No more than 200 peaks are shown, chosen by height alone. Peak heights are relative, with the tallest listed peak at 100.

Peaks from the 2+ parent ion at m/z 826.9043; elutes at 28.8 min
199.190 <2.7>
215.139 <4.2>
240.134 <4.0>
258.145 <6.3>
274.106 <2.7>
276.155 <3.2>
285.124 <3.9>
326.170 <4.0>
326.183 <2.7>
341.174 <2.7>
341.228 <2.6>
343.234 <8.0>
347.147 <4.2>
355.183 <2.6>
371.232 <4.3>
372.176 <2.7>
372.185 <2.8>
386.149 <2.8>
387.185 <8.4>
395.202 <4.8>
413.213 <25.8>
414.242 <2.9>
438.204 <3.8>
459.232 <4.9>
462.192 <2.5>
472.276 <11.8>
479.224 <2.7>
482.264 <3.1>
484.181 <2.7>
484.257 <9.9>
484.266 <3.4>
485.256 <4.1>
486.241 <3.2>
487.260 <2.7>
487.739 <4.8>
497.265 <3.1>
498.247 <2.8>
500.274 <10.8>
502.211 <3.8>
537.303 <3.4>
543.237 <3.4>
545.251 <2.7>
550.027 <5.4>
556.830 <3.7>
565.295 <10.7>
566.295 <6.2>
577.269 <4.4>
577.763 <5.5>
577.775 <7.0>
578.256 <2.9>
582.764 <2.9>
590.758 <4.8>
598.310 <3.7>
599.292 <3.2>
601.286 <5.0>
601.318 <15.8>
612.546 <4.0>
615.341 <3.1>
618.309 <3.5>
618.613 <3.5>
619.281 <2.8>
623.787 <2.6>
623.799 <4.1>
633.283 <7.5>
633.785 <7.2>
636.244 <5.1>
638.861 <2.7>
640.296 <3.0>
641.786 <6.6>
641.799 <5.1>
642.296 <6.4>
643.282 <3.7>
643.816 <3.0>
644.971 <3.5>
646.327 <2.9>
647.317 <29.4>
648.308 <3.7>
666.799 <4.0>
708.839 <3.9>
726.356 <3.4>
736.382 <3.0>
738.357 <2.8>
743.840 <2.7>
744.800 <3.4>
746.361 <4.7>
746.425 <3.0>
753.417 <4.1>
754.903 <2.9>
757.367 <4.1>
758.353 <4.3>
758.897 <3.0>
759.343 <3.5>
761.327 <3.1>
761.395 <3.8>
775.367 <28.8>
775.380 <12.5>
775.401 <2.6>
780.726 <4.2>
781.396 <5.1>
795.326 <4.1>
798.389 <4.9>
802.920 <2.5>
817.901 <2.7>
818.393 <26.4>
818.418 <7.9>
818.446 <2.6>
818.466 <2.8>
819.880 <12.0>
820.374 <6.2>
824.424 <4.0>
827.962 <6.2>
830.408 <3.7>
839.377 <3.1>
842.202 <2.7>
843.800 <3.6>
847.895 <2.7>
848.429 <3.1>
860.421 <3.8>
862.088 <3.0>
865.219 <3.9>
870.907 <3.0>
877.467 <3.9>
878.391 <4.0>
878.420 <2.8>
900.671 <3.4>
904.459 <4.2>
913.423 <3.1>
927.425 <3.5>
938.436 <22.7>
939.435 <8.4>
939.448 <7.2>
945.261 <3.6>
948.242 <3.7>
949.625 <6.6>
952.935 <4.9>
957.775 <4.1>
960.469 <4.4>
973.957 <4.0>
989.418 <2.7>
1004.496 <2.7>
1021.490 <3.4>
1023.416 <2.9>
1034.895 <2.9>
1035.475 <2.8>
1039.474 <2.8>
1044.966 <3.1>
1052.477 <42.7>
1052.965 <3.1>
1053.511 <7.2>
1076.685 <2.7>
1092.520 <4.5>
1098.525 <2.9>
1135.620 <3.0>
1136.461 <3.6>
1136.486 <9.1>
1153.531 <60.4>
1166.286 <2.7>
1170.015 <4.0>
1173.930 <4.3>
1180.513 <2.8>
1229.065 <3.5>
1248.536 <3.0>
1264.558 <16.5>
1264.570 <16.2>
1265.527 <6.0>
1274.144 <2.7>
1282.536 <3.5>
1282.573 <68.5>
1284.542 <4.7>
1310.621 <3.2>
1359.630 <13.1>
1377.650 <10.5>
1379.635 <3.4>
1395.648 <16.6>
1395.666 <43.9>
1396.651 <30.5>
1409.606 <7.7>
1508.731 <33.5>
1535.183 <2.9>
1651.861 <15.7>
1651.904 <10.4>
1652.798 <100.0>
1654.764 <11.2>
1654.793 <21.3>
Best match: GSIIETNYQYAHEK
Estimated probability: 0.99
Elemental formula: C73H109N19O25 | Calculated monoisotopic mass: 1651.7842 Da | Error: +6.0 ppm | Share of listed intensity explained: 48% | Measured neutral mass: 1651.794 Da | Cleavage: one end was not made by the enzyme | Order taken from the database: E13-K14
Ion assignments: 240.134 [b3-H2O]; 258.145 [b3]; 276.155 [y2]; 343.234 [a4]; 371.232 [b4]; 395.202 [y3-H2O]; 413.213 [y3]; 472.276 [a5]; 482.264 [b5-H2O]; 484.257 [y4]; 485.256 [y4 13C]; 500.274 [b5]; 577.269 [y9^2]; 601.318 [b6]; 633.283 [y10-NH3^2]; 633.785 [y10-NH3^2 13C]; 641.786 [y10^2]; 647.317 [y5]; 746.361 [y12-NH3^2]; 757.367 [y6-H2O]; 758.353 [y6-NH3]; 775.380 [y6]; 798.389 [y13^2]; 817.901 [precursor-H2O^2]; 818.393 [precursor-NH3^2]; 860.421 [b8-H2O]; 878.420 [b8]; 938.436 [y7]; 939.435 [y7 13C]; 1052.477 [y8]; 1136.486 [y9-NH3]; 1153.531 [y9]; 1264.558 [y10-H2O]; 1265.527 [y10-NH3]; 1282.573 [y10]; 1359.630 [b12-H2O]; 1377.650 [b12]; 1395.648 [y11]; 1508.731 [y12]; 1652.798 [precursor]

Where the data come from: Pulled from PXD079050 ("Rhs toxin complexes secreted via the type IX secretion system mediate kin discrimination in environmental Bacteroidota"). Sample from Chryseobacterium nematophagum. Proteolysis: trypsin. Spectra from timsTOF HT.